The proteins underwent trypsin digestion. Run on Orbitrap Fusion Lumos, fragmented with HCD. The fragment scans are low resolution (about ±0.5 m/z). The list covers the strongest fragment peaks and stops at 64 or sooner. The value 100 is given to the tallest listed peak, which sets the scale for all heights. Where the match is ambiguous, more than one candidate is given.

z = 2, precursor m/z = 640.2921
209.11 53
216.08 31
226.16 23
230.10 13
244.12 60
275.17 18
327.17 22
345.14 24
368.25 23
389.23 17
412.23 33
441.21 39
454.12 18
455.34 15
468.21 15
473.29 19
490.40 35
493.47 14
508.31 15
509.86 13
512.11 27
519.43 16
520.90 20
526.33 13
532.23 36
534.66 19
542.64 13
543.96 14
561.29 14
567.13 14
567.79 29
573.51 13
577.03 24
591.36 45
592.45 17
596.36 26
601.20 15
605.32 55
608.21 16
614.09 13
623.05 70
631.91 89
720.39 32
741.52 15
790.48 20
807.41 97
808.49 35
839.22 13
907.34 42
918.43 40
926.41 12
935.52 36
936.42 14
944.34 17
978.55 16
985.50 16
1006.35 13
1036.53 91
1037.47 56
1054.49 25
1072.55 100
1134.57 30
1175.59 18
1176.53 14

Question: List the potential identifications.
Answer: NETQSETTNQK
Confidence in the match: 99%
Alternative assignments: none

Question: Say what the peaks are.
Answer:
| m/z | ion |
|---|---|
| 216.08 | a2 |
| 226.16 | b2-H2O |
| 244.12 | b2 |
| 275.17 | y2 |
| 327.17 | b3-H2O |
| 345.14 | b3 |
| 389.23 | y3 |
| 468.21 | y8 2+ |
| 473.29 | b4 or y4-NH3 |
| 490.40 | y4 |
| 591.36 | y5 |
| 592.45 | y5 isotope |
| 720.39 | y6 |
| 790.48 | b7 or y7-NH3 |
| 807.41 | y7 |
| 808.49 | y7 isotope |
| 935.52 | y8 |
| 936.42 | y8 isotope |
| 1036.53 | y9 |
| 1037.47 | y9 isotope |

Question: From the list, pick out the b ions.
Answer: b2 and b3.